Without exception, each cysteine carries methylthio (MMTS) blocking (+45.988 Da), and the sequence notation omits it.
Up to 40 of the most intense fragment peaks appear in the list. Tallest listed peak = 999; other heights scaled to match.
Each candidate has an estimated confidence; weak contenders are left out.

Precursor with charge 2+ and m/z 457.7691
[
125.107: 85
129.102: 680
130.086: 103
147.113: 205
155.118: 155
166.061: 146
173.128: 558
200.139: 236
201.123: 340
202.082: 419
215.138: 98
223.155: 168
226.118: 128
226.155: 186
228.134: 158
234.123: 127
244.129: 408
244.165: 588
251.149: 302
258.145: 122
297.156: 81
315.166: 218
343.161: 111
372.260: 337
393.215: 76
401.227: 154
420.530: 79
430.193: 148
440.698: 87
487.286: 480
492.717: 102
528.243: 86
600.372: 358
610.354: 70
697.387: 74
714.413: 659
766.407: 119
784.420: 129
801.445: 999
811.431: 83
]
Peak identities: y1 +K = 147.113, y2 +P = 244.165, y3 +K = 372.260, y4 +D = 487.286, y5 +I = 600.372, y6 +N = 714.413, y7 +S = 801.445, y7 2+ = 401.227, b2 +LS = 201.123, b3 +N = 315.166, y1-H2O = 129.102, y1-NH3 = 130.086, y2-H2O = 226.155, y6-NH3 = 697.387, y7-NH3 = 784.420, b3-H2O = 297.156, a2 = 173.128, internal NI-CO = 200.139, internal SN = 202.082, internal NI = 228.134, internal DK = 244.129, internal NID = 343.161, internal SNID = 430.193
Best match: LSNIDKPK (0.99)
PTMs: none | Molecular formula: C40H71N11O13 | Theoretical neutral mass: 913.5233 Da | Precursor mass error: +0.4 ppm | Intensity explained: 79% | Bonds covered: 7 of 7 | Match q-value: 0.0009 | Protein match: ABC transporter domain-containing protein (AXG93_4343s1270, A0A176VU79) | Position in protein: 40-47 | Protein's organism: Marchantia polymorpha | Termini: one end was not made by the enzyme

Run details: This sample is of Marchantia polymorpha origin. The enzyme used for digestion was trypsin. Mass spectrometer Orbitrap Exploris 480, fragmentation HCD.